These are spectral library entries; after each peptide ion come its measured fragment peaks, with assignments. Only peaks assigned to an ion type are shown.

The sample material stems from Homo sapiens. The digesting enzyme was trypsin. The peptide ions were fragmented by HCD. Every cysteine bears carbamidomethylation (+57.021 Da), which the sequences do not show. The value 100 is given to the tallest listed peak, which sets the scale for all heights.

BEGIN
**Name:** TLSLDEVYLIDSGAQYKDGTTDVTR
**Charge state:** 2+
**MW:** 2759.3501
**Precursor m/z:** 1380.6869
      mass     height      label
   175.119         16        y_1
   187.144         23        a_2
   201.124         11 internal-LS
   215.139         25        b_2
   245.077         13 internal-DE
   276.167         11        y_2
   284.161         20    b_3-H2O
   302.171         22        b_3
   316.151         16 internal-SLD
   344.145         12 internal-DEV
   375.235         38        y_3
   445.191         22 internal-SLDE
   507.210         12 internal-DEVY
   512.272         14    b_5-H2O
   591.312         11        y_5
   641.314         28    b_6-H2O
   659.326         18        b_6
   740.385         17    b_7-H2O
   749.380        100        y_7
   864.409         25        y_8
   903.452         14    b_8-H2O
   921.461         13        b_8
   992.506         12        y_9
  1155.569         13       y_10
  1411.696         16       y_13
  1498.713         44       y_14
  1613.739         54       y_15
  1614.742         63   y_15 13C
  1726.830         21       y_16
  1727.828         38   y_16 13C
END
Confidence: high

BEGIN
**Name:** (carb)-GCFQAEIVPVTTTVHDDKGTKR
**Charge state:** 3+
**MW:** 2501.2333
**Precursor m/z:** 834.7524
      mass     height      label
   175.119         27        y_1
   201.086         19 internal-AE
   261.065         64        b_2
   276.133         21 internal-FQ
   287.171         13 internal-KGT
   314.171         29 internal-AEI
   408.134         18        b_3
   536.193         14        b_4
   589.379         27        y_5
   607.226         26        b_5
   679.854         13     y_12^2
   680.359         15 y_12^2 13C
   704.404         16        y_6
   777.915        100     y_14^2
   819.432         16        y_7
   827.453         30     y_15^2
   956.498         34        y_8
  1257.655         14       y_11
  1554.822         59       y_14
END
Confidence: high

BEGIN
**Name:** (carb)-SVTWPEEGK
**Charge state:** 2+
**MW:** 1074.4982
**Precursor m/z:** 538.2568
      mass     height      label
    84.045          6 imm. E-H2O
   103.051          4        a_1
   129.102         12    y_1-H2O
   131.045          9        b_1
   159.092         17     imm. W
   187.108         11    y_2-NH3
   201.123          4 internal-VT
   204.134          8        y_2
   212.103         37    b_2-H2O
   230.113         21        b_2
   313.150         26    b_3-H2O
   315.166          5    y_3-H2O
   331.161         19        b_3
   333.176         11        y_3
   356.146          9 internal-PEE
   462.220          5        y_4
   499.229          9    b_4-H2O
   541.263          5    y_5-H2O
   559.271        100        y_5
   745.351         30        y_6
   846.399         29        y_7
END
Confidence: high